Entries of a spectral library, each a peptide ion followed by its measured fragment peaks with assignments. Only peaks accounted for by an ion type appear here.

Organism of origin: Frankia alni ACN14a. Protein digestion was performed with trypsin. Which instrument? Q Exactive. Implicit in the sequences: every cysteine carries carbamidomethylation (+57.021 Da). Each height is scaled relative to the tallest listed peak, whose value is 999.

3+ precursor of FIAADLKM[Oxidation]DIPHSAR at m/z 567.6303
120.081 840 immonium F
175.119 356 y(1)
233.165 999 a(2)
258.110 303 int. AAD
261.160 257 b(2)
284.153 225 y(5)^2
333.187 130 y(3)
470.242 126 y(4)
535.773 113 y(9)^2
592.312 110 y(10)^2
662.364 440 y(6)-H2O
663.364 448 y(6)-NH3
680.390 274 y(6)
688.869 265 y(13)-CH4SO^2
720.869 265 y(13)^2
795.411 148 y(7)
878.448 303 y(8)-CH4SO
942.451 178 y(8)
Match probability: 99%

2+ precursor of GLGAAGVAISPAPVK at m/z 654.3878
115.087 92 int. AA-CO
129.066 89 int. GA
129.103 197 y(1)-H2O
141.103 106 int. PA-CO
143.082 163 int. AA
143.118 515 a(2)
147.113 150 y(1)
169.097 273 int. PA
169.133 166 int. PV-CO
171.113 340 b(2)
197.129 356 int. PV
200.102 96 int. GAA
228.134 872 b(3)
257.125 261 int. GAAG
268.165 192 int. APV
271.176 448 a(4)
299.172 362 b(4)
342.214 404 a(5)
343.236 612 y(3)
370.208 120 b(5)
399.236 111 a(6)
427.230 138 b(6)
508.288 229 b(7)-H2O
511.325 684 y(5)
598.357 576 y(6)
711.441 371 y(7)
782.478 999 y(8)
881.550 204 y(9)
938.567 865 y(10)
1009.607 582 y(11)
1137.664 176 y(13)
Match probability: 99%

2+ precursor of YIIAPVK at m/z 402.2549
70.066 371 immonium P
72.082 402 immonium V
84.082 75 immonium K-NH3
86.097 663 immonium L/I
129.102 155 y(1)-H2O
130.087 93 y(1)-NH3
136.076 999 immonium Y
147.113 249 y(1)
169.097 42 int. AP
169.133 102 int. PV-CO
197.129 146 int. PV
246.181 86 y(2)
249.160 659 a(2)
277.155 83 b(2)
282.182 47 int. IAP
343.234 568 y(3)
414.271 185 y(4)
527.356 287 y(5)
Match probability: 99%

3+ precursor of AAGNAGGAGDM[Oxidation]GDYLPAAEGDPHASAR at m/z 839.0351
175.119 105 y(1)
240.134 49 int. PAA
243.108 43 int. AGN
271.145 46 y(5)^2
297.118 29 b(4)-NH3
314.144 40 b(4)
319.671 151 y(6)^2
333.186 40 y(3)
368.154 82 b(5)-NH3
385.182 98 b(5)
404.229 67 y(4)
405.695 26 y(8)^2
425.177 41 b(6)-NH3
482.194 82 b(7)-NH3
505.734 48 y(10)^2
553.236 90 b(8)-NH3
589.781 461 y(12)^2
638.337 945 y(6)
810.384 237 y(8)
939.432 174 y(9)
1010.457 223 y(10)
1044.371 31 b(13)-NH3
1061.391 239 b(13)
1081.503 131 y(11)
1178.557 999 y(12)
1207.431 47 b(14)-NH3
1224.449 49 b(14)
1291.643 82 y(13)
1320.519 38 b(15)-NH3
Match probability: 99%